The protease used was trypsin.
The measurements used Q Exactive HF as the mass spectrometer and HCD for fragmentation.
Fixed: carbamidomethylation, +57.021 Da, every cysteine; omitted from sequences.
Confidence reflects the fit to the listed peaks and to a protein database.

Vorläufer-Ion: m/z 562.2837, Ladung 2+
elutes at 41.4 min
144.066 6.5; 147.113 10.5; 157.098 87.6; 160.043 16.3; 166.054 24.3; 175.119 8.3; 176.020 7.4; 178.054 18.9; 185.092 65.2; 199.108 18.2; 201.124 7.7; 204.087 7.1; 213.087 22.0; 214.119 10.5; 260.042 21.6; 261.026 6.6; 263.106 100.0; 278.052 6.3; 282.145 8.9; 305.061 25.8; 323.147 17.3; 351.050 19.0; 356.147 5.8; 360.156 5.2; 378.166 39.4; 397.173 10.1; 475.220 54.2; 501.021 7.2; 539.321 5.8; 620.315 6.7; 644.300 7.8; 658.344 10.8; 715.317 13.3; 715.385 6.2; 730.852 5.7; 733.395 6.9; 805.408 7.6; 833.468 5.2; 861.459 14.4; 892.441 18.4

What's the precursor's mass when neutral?
Neutral mass: 1122.553 Da; formula: (m/z − 1.00728) × 2.

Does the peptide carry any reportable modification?
Yes - oxidation on M10.

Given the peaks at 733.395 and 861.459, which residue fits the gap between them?
The observed gap, 128.064, agrees with the residue mass of glutamine (Q), 128.059.

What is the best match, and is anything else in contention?
GQHPLSIQPM(+15.99) (prob. 0.98)

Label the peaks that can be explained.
{"166.054": "y1", "263.106": "y2", "323.147": "b3", "620.315": "b6", "733.395": "b7", "861.459": "b8", "199.108": "y2-CH4SO", "715.385": "b7-H2O", "833.468": "a8", "539.321": "internal-PLSIQ"}

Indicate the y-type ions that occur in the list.
y1 and y2.

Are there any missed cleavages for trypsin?
Missed cleavages: none.